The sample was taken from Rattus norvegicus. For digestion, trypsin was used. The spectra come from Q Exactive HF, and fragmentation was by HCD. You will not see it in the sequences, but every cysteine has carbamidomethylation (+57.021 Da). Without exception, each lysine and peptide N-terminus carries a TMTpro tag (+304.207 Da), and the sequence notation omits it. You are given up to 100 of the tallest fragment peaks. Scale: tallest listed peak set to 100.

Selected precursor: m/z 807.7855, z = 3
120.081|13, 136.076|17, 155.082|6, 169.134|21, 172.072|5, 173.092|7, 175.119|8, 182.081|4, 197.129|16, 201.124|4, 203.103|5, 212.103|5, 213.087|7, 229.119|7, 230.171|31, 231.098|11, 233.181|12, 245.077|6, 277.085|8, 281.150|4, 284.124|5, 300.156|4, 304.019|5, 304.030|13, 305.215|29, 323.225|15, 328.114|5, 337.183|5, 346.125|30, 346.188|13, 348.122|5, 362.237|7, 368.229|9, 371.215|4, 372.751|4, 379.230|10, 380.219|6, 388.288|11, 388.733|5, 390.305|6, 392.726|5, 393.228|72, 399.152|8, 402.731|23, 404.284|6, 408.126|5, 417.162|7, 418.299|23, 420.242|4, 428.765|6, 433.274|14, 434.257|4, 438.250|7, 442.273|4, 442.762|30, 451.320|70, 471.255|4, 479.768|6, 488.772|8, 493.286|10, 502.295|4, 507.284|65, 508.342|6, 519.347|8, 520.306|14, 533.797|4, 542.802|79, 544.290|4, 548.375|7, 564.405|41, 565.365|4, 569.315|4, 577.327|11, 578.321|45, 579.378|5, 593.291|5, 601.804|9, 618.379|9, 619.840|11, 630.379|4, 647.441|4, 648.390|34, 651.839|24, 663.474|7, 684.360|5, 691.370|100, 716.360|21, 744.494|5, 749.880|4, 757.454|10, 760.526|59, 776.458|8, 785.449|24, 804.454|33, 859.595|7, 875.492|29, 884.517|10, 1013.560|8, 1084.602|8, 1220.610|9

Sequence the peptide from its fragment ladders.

Precursor record: m/z 807.7855 | charge 3+ | neutral mass 2420.335 Da.

y ions, from the C-terminus, starting at water plus a proton (19.018):
y1 451.320: +432.302 = K(+304.21)
y2 564.405: +113.085 = L/I
y3 663.474: +99.069 = V
y4 760.526: +97.052 = P
y5 859.595: +99.069 = V
Delta (MH+ - last y): 1561.75 = a stretch that the mass alone does not identify

With a proton (1.007) as the starting point, the b ladder from the N-terminus reads:
b1 418.299: +417.292 = L/I with the terminal +304.21
b2 519.347: +101.048 = T
b3 648.390: +129.043 = E
b4 785.449: +137.059 = H
b5 884.517: +99.068 = V
b6 1013.560: +129.043 = E
b7 1084.602: +71.042 = A

The complement of y 859.595 lies 478.15 from b 1084.602: a stretch that the mass alone does not identify

These singly charged ions give only part of the sequence: LTEHVEA[gap 478.15]VPVLK. Mass does not tell L from I, so L stands for either.

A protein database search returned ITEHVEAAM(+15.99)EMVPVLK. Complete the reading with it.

478.15 = AM(+15.99)EM (calculated 478.156)
The peptide's calculated mass is 2420.330 Da.

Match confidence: near certain, 99%
Annotated peaks:
451.32 y1+
564.41 y2+
663.47 y3+
760.53 y4+
859.60 y5+
418.30 b1+
519.35 b2+
648.39 b3+
785.45 b4+
393.23 b4++
884.52 b5+
442.76 b5++
1013.56 b6+
507.28 b6++
1084.60 b7+
542.80 b7++
578.32 b8++
651.84 b9++
716.36 b10++
630.38 b3-H2O+
533.80 b7-H2O++
569.32 b8-H2O++
390.31 a1+
757.45 a4+
169.13 int(VP-CO)
197.13 int(VP)
201.12 int(VE-CO)
203.10 int(TE-CO)
213.09 int(TE-H2O)
229.12 int(VE)
231.10 int(TE)
277.09 int(M(+15.99)E)
300.16 int(VEA)
348.12 int(AM(+15.99)E)
408.13 int(M(+15.99)EM)
305.22 tag ion